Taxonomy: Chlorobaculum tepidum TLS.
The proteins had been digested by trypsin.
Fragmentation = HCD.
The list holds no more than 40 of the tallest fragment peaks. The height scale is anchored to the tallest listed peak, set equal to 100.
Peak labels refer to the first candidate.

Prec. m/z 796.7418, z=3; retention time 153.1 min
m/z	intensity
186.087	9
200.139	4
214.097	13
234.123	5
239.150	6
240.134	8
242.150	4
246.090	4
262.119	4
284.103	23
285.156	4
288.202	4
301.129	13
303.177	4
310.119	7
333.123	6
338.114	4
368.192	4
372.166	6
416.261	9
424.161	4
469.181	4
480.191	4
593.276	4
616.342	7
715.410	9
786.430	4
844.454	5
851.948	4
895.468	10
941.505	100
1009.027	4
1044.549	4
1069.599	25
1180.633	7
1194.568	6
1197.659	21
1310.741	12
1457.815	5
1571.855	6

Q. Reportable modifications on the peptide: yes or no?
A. The answer is no.

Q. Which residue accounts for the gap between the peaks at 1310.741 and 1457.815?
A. The step is 147.074; phenylalanine (F) has residue mass 147.068 and matches it.

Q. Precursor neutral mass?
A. It is 2387.204 Da, since (m/z − 1.00728) × 3 gives that value.

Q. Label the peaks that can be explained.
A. 303.177 is y3; 416.261 is y4; 616.342 is y6; 715.410 is y7; 844.454 is y8; 941.505 is y9; 1069.599 is y10; 1197.659 is y11; 1310.741 is y12; 1457.815 is y13; 1571.855 is y14; 786.430 is y14++; 851.948 is y15++; 895.468 is y16++; 1009.027 is y18++; 1044.549 is y19++; 301.129 is b2; 372.166 is b3; 1180.633 is y11-NH3; 284.103 is b2-NH3; 469.181 is b4-NH3; 186.087 is int NA; 234.123 is int NF-CO; 242.150 is int LQ; 246.090 is int MN; 262.119 is int NF; 333.123 is int SMN; 480.191 is int SMNF

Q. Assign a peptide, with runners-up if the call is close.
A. WNANISMNFLQKPEVAELAGR - 99%